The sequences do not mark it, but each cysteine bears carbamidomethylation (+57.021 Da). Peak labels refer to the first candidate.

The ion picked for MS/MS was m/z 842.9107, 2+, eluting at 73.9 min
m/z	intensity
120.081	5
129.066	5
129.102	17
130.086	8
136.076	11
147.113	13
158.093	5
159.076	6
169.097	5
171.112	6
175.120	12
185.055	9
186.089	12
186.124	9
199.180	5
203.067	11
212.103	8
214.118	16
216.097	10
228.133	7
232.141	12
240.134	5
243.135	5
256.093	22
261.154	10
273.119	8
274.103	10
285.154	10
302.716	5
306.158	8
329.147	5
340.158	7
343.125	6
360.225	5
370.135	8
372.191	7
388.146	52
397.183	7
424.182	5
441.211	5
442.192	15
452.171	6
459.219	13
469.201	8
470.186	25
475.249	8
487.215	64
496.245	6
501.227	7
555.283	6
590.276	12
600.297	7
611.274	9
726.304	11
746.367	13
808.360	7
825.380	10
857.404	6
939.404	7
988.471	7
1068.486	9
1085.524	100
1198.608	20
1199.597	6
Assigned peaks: y1 147.113 | y2 261.154 | y3 360.225 | y4 475.249 | y5 590.276 | y7 746.367 | y9 988.471 | y10 1085.524 | y11 1198.608 | b2 203.067 | b3 274.103 | b4 388.146 | b5 487.215 | b6 600.297 | y1-18 129.102 | y1-17 130.086 | y8-17 857.404 | y10-17 1068.486 | b2-18 185.055 | b3-18 256.093 | b4-18 370.135 | b5-18 469.201 | b5-17 470.186 | a5 459.219 | AN-28 internal 158.093 | SA internal 159.076 | AN internal 186.089 | NV-28 internal 186.124 | PN internal 212.103 | NV internal 214.118 | SAN internal 273.119 | ANV internal 285.154 | DVN internal 329.147 | SANV internal 372.191 | PNQG internal 397.183 | PNQGVD internal 611.274
Candidate: DSANVIPNQGVDDVNK, very strong
Modifications: none; Formula: C69H113N21O28; Calculated monoisotopic mass: 1683.8064 Da; Precursor mass error: +0.3 ppm; Matched intensity: 73%; Taxon: Caenorhabditis elegans; Residues the ladder does not order: D1-S2, N8-Q9, G10-V11

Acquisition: The study's record names Caenorhabditis elegans and Homo sapiens. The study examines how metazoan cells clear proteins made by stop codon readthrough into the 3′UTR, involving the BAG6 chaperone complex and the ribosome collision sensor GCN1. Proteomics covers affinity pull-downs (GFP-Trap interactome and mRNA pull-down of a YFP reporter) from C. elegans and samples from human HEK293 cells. Cleaved with trypsin. The measurements used Q Exactive HF as the mass spectrometer and HCD for fragmentation.